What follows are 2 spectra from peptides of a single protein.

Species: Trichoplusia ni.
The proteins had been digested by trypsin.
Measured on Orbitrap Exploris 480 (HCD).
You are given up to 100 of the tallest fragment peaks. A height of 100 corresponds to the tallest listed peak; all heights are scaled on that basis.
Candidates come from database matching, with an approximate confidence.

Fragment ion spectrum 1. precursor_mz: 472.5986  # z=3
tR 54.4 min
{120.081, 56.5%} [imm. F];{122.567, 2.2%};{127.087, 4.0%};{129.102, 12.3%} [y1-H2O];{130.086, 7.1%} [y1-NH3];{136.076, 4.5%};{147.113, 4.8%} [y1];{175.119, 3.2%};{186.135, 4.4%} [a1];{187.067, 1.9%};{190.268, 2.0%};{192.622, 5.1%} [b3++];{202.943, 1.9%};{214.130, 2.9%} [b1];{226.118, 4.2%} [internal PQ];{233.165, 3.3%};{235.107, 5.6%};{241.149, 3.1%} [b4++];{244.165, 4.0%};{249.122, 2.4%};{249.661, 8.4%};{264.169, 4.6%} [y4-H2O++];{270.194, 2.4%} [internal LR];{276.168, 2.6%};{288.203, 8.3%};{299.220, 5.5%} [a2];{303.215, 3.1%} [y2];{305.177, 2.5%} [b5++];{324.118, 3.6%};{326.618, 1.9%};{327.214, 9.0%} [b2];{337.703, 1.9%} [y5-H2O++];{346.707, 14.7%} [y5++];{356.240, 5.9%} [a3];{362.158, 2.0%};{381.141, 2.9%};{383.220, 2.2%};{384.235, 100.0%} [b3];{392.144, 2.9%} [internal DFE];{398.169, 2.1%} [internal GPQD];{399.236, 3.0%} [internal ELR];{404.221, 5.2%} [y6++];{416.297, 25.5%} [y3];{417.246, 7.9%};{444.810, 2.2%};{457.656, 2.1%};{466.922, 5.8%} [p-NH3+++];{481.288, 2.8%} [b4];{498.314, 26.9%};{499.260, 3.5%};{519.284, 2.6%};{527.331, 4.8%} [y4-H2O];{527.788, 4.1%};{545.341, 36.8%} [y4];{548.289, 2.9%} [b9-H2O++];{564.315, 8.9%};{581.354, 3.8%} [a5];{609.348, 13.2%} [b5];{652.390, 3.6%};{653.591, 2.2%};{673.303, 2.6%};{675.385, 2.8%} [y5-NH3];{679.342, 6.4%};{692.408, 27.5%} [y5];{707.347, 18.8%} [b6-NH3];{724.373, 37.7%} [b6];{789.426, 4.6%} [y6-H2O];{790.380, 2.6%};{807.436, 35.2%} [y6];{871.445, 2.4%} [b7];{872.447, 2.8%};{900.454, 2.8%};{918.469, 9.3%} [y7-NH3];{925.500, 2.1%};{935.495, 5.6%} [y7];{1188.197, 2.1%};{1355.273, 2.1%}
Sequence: [+57.0215]-RLGPQDFELRK, probable

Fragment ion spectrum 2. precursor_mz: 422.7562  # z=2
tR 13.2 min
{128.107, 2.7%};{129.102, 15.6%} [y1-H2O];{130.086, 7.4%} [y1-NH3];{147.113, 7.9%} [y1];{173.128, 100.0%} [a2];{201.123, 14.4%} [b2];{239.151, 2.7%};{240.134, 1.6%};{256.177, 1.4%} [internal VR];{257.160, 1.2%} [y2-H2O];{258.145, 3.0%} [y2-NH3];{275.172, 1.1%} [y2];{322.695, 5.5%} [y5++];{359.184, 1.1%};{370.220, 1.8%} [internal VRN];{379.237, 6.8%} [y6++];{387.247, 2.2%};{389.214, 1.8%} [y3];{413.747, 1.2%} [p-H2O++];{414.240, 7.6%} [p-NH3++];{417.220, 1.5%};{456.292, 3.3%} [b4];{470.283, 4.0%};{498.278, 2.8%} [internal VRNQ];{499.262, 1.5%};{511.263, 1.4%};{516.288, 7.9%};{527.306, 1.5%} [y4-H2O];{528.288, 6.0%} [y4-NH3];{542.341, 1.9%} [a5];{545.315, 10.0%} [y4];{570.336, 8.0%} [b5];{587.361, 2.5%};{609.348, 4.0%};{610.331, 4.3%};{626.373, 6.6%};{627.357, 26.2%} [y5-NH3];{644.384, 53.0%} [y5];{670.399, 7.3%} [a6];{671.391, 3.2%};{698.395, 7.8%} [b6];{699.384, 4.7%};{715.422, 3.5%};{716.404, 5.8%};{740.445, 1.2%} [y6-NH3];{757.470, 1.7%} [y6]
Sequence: SIVRNQK, probable

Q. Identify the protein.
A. Ribosomal protein S6 kinase (LOC113504422, A0A7E5WP50).

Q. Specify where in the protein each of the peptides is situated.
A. RLGPQDFELRK (68-78), SIVRNQK (112-118).

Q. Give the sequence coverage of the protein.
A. A total of 18 of 452 residues (4%).